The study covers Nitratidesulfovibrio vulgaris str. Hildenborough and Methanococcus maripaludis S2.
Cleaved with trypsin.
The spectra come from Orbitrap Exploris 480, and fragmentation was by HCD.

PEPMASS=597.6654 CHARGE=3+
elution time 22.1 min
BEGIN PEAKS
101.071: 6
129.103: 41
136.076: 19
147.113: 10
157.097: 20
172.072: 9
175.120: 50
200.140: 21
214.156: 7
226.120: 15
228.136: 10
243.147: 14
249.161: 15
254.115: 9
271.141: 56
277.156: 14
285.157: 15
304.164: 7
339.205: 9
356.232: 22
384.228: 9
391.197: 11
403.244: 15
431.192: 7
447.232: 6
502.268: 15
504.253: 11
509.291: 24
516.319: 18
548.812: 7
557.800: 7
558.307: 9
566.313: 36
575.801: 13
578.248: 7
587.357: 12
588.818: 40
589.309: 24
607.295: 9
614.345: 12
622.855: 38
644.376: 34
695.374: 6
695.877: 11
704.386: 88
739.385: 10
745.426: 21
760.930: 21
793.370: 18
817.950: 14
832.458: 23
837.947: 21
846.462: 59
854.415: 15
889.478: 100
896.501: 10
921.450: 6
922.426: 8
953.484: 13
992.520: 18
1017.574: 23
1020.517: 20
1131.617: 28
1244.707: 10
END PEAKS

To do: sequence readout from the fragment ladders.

The precursor at m/z 597.6654 with charge 3+ has a neutral mass of 1789.974 Da.

For the y series, read from the C-terminus and start from water plus a proton (19.018):
y1 175.120: +156.102 = R
y2 304.164: +129.044 = E
y4 516.319: +212.155 = possibly L/I + V (order not shown)
y5 587.357: +71.038 = A
y6 644.376: +57.019 = G
y7 745.426: +101.050 = T
y8 832.458: +87.032 = S
y9 889.478: +57.020 = G
y10 1017.574: +128.096 = K
y11 1131.617: +114.043 = N
y12 1244.707: +113.090 = L/I
Mass difference, last y ion to MH+: 546.27 = a gap (residues unknown)

Stepping through the b ions from the N-terminus, beginning from a proton (1.007):
b(n) 157.097: +156.090 = possibly R, or G + V (order not shown)
b(n) 271.141: +114.044 = N
b(n) 384.228: +113.087 = L/I

b 384.228 plus y 1244.707 differs from the neutral mass plus two protons by 163.05 = Y

Sequence with mass gaps: <156.090>NLYLNKGSTGA<212.155>ER. Any L could be I.

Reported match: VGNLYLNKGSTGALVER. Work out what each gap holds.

The gap of 156.090 is VG, calculated 156.090.
The gap of 212.155 is LV, calculated 212.152.
The whole peptide comes to 1789.969 Da, against 1789.974 measured.

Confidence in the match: 99%
Annotated peaks:
175.12,y1
304.16,y2
516.32,y4
587.36,y5
644.38,y6
745.43,y7
832.46,y8
889.48,y9
1017.57,y10
509.29,y10^2+
1131.62,y11
566.31,y11^2+
1244.71,y12
622.86,y12^2+
704.39,y13^2+
760.93,y14^2+
817.95,y15^2+
846.46,y16^2+
157.10,b2
271.14,b3
384.23,b4
557.80,y11-NH3^2+
614.35,y12-NH3^2+
695.88,y13-NH3^2+
837.95,y16-NH3^2+
254.12,b3-NH3
129.10,a2
243.15,a3
356.23,a4
172.07,internal GN
200.14,internal NL-CO
228.14,internal NL
249.16,internal LY-CO
277.16,internal LY
285.16,internal GNL
391.20,internal NLY
136.08,immonium Y
558.31,y11-NH3^2+ 13C